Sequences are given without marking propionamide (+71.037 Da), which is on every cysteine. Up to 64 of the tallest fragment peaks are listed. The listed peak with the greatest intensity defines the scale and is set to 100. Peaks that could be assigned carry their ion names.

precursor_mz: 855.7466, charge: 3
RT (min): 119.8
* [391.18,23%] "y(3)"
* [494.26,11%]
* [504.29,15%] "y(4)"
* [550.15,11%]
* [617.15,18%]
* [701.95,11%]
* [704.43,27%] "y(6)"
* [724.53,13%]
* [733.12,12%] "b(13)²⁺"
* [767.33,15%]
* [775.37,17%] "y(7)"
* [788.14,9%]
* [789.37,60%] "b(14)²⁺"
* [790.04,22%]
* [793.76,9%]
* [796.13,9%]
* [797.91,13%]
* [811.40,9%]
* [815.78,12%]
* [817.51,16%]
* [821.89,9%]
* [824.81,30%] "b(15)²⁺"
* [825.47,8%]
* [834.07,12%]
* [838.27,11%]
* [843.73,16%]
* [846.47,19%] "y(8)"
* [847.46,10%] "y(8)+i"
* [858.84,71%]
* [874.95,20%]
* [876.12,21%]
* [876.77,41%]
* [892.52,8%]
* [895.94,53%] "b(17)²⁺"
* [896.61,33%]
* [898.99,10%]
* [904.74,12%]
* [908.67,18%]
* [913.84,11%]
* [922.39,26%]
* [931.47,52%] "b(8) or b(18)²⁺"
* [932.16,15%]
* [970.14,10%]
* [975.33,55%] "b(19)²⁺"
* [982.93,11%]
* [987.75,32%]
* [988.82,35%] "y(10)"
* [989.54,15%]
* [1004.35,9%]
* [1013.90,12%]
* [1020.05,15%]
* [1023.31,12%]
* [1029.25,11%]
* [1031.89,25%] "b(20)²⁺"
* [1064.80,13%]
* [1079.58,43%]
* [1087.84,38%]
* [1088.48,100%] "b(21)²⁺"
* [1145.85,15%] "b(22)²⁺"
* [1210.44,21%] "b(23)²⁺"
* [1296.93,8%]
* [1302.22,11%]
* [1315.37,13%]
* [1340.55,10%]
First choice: REDWGTGENAFSNIAAAASLLDEK
Reliability: 0.99
Alternative assignments: n/a
PTMs: none
Molecular formula: C110H169N31O40
Monoisotopic mass: 2564.2143 Da
Error: +1.4 ppm
Matched intensity: 42%
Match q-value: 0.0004
Protein's organism: Eubacterium maltosivorans
Precursor neutral mass: 2564.218 Da
Residues the ladder does not order: R1-N13

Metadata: The sample under study is from Eubacterium maltosivorans. Eubacterium maltosivorans, a human intestinal acetogen, was grown on lactate plus acetate, on H2/CO2, or on glucose to find proteins involved in lactate use and in the Wood-Ljungdahl pathway. Cell proteomes from each growth condition (three biological replicates each) were compared. Cells harvested at late exponential phase; in-stage-tip preparation with DTT reduction, acrylamide alkylation, on-tip trypsin digestion on C18 membranes; nanoLC-MS/MS on an LTQ-Orbitrap XL. The peptides come from proteins digested with trypsin. Fragmentation type: CID. Fragment masses are of low resolution, good to about 0.5 m/z.